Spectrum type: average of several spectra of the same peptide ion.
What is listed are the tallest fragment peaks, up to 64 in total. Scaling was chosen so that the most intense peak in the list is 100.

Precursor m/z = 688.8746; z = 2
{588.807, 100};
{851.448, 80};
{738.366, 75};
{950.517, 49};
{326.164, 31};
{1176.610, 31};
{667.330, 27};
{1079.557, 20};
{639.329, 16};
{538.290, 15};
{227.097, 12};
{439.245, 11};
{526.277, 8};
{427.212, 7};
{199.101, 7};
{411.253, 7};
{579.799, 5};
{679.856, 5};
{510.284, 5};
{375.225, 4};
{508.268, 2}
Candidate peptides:
#1 VTPEVIAEYTVR - 0.75
#2 VTPEVIAQ[Deamidated]YTVR - 0.15
Labelled peaks for the leading candidate: 588.807: y10++, 851.448: y7, 738.366: y6, 950.517: y8, 326.164: internal-PEV, 1176.610: y10, 667.330: y5, 1079.557: y9, 639.329: y11++, 538.290: y4, 227.097: internal-PE, 439.245: internal-PEVI, 526.277: b5, 427.212: b4, 199.101: internal-TP, 579.799: y10-H2O++, 679.856: p-H2O++, 510.284: internal-PEVIA, 375.225: y3, 508.268: b5-H2O

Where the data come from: The sample was prepared from Zea mays. The method of fragmentation was CID.